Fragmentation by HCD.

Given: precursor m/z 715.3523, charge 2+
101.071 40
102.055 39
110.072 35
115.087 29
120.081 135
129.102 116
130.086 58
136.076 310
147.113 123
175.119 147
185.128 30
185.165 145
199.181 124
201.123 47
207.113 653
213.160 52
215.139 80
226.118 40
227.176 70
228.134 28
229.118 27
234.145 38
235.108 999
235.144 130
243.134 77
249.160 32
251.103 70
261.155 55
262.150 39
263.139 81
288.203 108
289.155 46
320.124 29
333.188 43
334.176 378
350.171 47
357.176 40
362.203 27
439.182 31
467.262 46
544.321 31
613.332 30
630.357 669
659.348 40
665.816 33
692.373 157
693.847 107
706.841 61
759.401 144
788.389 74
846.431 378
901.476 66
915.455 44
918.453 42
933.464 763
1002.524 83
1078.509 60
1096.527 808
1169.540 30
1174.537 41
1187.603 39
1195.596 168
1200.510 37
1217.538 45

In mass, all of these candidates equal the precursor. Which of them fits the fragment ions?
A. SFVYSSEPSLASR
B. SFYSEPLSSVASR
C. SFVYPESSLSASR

A, which is SFVYSSEPSLASR.

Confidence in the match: almost certain, 99%
Peak assignments: {"102.055": "imm. E", "120.081": "imm. F", "136.076": "imm. Y", "175.119": "y1", "185.128": "internal LA", "201.123": "internal SL", "207.113": "a2", "235.108": "b2", "235.144": "internal VY-CO", "251.103": "internal YS", "262.150": "y2", "263.139": "internal VY", "333.188": "y3", "334.176": "b3", "350.171": "internal VYS", "613.332": "y6-NH3", "630.357": "y6", "706.841": "prec-NH3++", "759.401": "y7", "846.431": "y8", "915.455": "y9-H2O", "933.464": "y9", "1078.509": "y10-H2O", "1096.527": "y10", "1195.596": "y11"}